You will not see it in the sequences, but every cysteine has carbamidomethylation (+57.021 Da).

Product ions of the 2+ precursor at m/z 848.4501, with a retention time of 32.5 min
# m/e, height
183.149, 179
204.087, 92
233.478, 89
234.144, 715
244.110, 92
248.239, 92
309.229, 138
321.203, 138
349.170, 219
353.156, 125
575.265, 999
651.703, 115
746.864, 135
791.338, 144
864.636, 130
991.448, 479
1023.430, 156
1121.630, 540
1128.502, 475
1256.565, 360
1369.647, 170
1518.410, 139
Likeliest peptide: KVVLGAHSLSEPEDSK (prob. 99%)
PTMs: none
Formula: C73H122N20O26
Calculated monoisotopic mass: 1694.8839 Da
Share of listed intensity explained: 76%
Protein: trypsin (LOC101448046, M4V2E4)
Species: Salmo salar
Neutral mass: 1694.886 Da
Marked peaks: y(2) (234.14), y(3) (349.17), y(5) (575.27), y(7) (791.34), y(9) (991.45), y(10) (1128.50), y(12) (1256.57), y(13) (1369.65), b(11) (1121.63), b(3)-H2O (309.23), int GAHS (353.16)

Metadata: Species of origin: Salmo salar. Recorded for this sample: material: blood plasma. The enzyme used for digestion was trypsin. These spectra were measured on Q Exactive.